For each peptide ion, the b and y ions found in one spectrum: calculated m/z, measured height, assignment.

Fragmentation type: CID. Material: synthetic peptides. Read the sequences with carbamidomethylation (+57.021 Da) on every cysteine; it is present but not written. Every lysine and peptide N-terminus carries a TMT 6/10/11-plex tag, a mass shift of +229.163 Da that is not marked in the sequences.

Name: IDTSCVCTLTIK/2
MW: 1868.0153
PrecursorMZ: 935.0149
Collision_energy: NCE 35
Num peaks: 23
343.2543 17 b1
376.2757 76 y1
458.2812 100 b2
489.3598 31 y2
532.3228 3 y7(2+)
559.3289 17 b3
590.4075 66 y3
646.3609 17 b4
703.4915 24 y4
804.5392 28 y5
806.3916 34 b5
905.4600 45 b6
964.5699 55 y6
1063.6383 24 y7
1065.4906 21 b7
1166.5383 24 b8
1223.6689 21 y8
1279.6224 38 b9
1310.7009 28 y9
1380.6700 31 b10
1411.7487 100 y10
1493.7542 24 b11
1526.7756 48 y11

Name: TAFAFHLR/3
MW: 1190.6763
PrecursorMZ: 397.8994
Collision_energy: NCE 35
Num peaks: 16
175.1190 13 y1
213.1346 57 y3(2+)
286.6688 48 y4(2+)
288.2030 53 y2
322.1874 29 y5(2+)
331.2179 10 b1
402.2550 18 b2
425.2619 100 y3
431.2401 2 y7(2+)
452.7476 14 b6(2+)
509.2896 9 b7(2+)
549.3234 64 b3
572.3303 51 y4
620.3605 93 b4
643.3674 17 y5
767.4290 21 b5

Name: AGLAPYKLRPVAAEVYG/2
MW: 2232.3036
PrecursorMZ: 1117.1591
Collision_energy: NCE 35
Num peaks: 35
358.2288 8 b2
467.2137 1 y4
471.3128 25 b3
538.2507 2 y5
542.3500 18 b4
636.9077 3 b8(2+)
639.4027 1 b5
714.9582 6 b9(2+)
716.4297 2 y11(2+)
763.4846 2 b10(2+)
797.9614 7 y12(2+)
802.4661 6 b6
805.4091 3 y8
813.0188 12 b11(2+)
846.4877 23 y13(2+)
848.5374 9 b12(2+)
882.0063 10 y14(2+)
884.0559 14 b13(2+)
938.5483 6 y15(2+)
948.5772 100 b14(2+)
961.5101 11 y9
967.0591 17 y16(2+)
998.1114 60 b15(2+)
1074.5942 17 y10
1079.6431 31 b16(2+)
1159.7240 7 b7
1272.8080 4 b8
1428.9092 9 b9
1431.8522 5 y11
1525.9619 1 b10
1594.9154 3 y12
1691.9683 40 y13
1763.0054 9 y14
1876.0894 2 y15
1933.1108 5 y16

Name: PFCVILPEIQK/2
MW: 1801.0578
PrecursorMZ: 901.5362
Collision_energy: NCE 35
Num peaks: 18
376.2757 9 y1
474.2914 6 b2
504.3343 9 y2
617.4184 18 y3
634.3220 23 b3
733.3904 33 b4
746.4610 3 y4
843.5137 100 y5
846.4745 58 b5
956.5978 34 y6
959.5586 68 b6
1069.6819 26 y7
1168.7502 10 y8
1185.6539 10 b8
1298.7380 5 b9
1328.7809 8 y9
1426.7966 4 b10
1475.8494 2 y10

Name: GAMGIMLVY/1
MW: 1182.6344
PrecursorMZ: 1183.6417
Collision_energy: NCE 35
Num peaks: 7
358.2288 1 b2
489.2693 4 b3
546.2907 9 b4
659.3748 19 b5
790.4153 34 b6
903.4993 66 b7
1002.5677 100 b8

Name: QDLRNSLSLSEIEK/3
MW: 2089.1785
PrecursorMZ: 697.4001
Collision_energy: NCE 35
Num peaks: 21
358.2288 6 b1
371.7241 4 b4(2+)
376.2757 15 y1
472.2616 6 b6(2+)
473.2557 100 b2
474.2842 24 y6(2+)
505.3183 20 y2
528.8036 2 b7(2+)
572.3196 7 b8(2+)
586.3398 2 b3
618.4024 20 y3
628.8616 7 b9(2+)
672.3777 6 b10(2+)
747.4450 7 y4
793.4410 9 b12(2+)
809.4723 54 y12(2+)
834.4770 15 y5
857.9623 4 b13(2+)
866.9858 9 y13(2+)
947.5611 4 y6
1034.5931 4 y7

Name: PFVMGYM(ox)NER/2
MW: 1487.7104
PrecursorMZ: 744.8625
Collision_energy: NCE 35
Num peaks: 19
304.1616 3 y2
327.2230 2 b1
418.2045 7 y3
458.6862 1 y7(2+)
474.2914 57 b2
565.2399 6 y4
573.3598 79 b3
581.7546 1 y9(2+)
704.4003 100 b4
728.3032 7 y5
761.4218 30 b5
785.3246 30 y6
916.3652 47 y7
924.4851 47 b6
1015.4336 22 y8
1071.5205 16 b7
1162.5020 12 y9
1185.5634 7 b8
1314.6060 30 b9

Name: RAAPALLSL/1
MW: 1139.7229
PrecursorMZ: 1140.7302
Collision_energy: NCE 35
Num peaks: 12
332.2180 1 y3
386.2713 25 b1
457.3084 20 b2
528.3455 27 b3
613.3920 13 y6
625.3983 6 b4
684.4291 4 y7
696.4354 17 b5
755.4662 3 y8
809.5195 28 b6
922.6036 41 b7
1009.6356 100 b8